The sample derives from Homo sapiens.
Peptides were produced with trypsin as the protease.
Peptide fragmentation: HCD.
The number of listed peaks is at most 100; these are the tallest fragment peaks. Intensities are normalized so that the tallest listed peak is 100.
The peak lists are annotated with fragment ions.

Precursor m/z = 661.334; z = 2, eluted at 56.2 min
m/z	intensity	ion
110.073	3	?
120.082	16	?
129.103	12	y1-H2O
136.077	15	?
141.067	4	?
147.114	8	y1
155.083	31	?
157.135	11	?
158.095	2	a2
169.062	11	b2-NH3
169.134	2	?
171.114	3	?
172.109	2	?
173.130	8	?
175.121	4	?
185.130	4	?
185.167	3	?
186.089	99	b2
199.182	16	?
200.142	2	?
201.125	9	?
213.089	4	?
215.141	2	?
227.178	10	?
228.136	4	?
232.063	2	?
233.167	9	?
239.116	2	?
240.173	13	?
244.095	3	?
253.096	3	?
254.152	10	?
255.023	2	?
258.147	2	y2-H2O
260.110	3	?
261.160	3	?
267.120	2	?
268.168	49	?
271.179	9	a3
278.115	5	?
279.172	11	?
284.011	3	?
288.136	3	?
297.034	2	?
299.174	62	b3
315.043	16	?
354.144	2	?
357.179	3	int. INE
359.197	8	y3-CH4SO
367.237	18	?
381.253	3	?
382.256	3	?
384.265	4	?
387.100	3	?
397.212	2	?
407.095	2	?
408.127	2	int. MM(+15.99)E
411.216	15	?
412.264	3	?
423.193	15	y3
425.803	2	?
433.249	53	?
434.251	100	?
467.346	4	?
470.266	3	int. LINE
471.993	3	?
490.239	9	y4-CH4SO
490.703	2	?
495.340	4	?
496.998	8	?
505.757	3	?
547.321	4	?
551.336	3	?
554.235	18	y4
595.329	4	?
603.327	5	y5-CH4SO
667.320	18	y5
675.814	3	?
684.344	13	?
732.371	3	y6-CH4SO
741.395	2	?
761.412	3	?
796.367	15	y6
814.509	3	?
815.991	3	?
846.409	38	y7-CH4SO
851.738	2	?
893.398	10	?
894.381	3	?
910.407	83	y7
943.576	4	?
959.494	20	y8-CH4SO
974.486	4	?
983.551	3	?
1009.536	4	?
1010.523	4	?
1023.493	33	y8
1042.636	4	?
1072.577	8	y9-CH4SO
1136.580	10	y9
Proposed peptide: ANLINELMM(+15.99)EK
Assignment confidence: 98%
PTMs: oxidation on M9 | Intensity explained: 45% | Bonds covered: 8 of 10 | Organism: Homo sapiens | Observed mass: 1320.653 Da